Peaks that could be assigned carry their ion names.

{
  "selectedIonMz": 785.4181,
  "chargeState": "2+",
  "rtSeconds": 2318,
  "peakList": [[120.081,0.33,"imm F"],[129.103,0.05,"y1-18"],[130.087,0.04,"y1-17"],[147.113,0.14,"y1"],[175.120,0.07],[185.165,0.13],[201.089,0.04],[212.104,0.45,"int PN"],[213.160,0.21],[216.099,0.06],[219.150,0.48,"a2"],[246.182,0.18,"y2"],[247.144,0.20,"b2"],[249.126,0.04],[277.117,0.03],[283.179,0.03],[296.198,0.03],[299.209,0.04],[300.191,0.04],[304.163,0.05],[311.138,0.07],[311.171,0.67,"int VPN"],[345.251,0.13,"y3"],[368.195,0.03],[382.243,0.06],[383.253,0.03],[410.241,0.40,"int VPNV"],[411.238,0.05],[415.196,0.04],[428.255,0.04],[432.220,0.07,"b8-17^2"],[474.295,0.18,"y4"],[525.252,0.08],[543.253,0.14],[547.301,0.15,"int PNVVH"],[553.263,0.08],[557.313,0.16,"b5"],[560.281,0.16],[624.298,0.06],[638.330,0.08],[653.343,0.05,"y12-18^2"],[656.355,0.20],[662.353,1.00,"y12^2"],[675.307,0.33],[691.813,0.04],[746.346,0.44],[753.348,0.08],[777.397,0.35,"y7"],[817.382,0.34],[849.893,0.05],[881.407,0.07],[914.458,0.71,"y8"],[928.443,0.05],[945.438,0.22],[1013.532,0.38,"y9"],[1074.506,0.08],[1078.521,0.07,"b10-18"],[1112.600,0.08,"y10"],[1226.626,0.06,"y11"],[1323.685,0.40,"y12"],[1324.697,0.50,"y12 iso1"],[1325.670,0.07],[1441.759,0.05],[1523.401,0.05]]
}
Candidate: FVPNVVHSSEEVVK, 0.99
Formula: C71H112N18O22 | Neutral mass: 1568.822 Da | Order taken from the database: F1-V2, S8-E10

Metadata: Organism(s): Homo sapiens. Tandem mass spectra were obtained by HCD.